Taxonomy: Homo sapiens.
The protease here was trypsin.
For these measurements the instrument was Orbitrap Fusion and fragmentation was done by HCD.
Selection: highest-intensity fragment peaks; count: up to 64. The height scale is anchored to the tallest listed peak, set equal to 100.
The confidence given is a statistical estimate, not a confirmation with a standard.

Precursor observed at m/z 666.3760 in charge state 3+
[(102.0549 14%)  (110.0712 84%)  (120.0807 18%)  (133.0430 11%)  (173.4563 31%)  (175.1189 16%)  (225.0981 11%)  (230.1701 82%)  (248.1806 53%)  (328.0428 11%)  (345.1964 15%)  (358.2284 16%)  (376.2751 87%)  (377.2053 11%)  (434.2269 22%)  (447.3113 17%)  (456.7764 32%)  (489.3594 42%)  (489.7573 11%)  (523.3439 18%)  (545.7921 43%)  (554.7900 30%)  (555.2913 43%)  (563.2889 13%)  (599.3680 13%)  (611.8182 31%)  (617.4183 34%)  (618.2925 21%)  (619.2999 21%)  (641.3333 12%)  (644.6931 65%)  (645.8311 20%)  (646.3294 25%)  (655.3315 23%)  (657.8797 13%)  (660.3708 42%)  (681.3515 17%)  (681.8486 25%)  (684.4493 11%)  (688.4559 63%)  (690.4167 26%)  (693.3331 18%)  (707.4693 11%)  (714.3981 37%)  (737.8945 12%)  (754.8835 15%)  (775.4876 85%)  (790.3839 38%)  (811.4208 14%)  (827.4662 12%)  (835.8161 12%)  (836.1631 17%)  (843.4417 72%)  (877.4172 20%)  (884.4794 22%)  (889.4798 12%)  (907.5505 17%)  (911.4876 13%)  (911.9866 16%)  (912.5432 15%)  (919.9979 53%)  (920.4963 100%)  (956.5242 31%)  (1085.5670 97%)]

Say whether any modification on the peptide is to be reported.
Yes, list a TMT 6/10/11-plex tag on the N-terminus and a TMT 6/10/11-plex tag on K13.

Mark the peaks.
y1 +K[TMT6plex] (376.2751), y2 +L (489.3594), y3 +Q (617.4183), y4 +A (688.4559), y5 +S (775.4876), y6 +H (912.5432), y6^2 (456.7764), b1 +[TMT6plex]-Q (358.2284), b3 +LQ (599.3680), b4 +D (714.3981), b5 +E (843.4417), b6 +I (956.5242), b7 +E (1085.5670), b8^2 +H (611.8182), b9^2 +S (655.3315), b11^2 +AQ (754.8835), b12^2 +L (811.4208), b9-H2O^2 (646.3294), b10-H2O^2 (681.8486), precursor-H2O^3 (660.3708), int. HS (225.0981), imm(E) (102.0549), imm(H) (110.0712), intact tag (230.1701)

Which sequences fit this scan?
1. [TMT6plex]-QLQDEIEHSAQLK[TMT6plex] | 0.99

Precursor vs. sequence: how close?
Error +3.3 ppm vs. calculated m/z 666.3738.

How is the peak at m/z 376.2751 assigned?
The m/z 376.2751 peak is y1, meaning the last residue (K), charge 1+.

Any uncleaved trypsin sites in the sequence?
None were missed.